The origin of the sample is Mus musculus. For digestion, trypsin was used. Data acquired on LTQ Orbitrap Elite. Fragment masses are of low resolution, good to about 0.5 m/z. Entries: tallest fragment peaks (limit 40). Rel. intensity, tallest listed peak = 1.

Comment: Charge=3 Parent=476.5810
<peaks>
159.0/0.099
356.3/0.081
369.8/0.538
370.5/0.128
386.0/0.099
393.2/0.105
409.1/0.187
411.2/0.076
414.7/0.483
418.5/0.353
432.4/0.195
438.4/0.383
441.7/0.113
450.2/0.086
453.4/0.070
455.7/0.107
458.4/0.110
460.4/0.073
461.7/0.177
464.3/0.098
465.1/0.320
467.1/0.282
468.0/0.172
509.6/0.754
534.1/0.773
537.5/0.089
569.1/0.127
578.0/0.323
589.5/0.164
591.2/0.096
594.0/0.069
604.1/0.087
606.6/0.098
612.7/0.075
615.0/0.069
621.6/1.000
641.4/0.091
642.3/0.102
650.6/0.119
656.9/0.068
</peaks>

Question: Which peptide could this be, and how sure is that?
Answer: DASHPQFKEIQK (prob. 0.99)

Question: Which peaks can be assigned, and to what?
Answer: 393.2 (b4-H2O); 411.2 (b4); 414.7 (y10(3+)); 438.4 (y11(3+)); 509.6 (y8(2+)); 578.0 (y9(2+)); 621.6 (y10(2+)); 641.4 (b11(2+)); 656.9 (y11(2+))

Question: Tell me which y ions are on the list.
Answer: y8, y9, y10 and y11.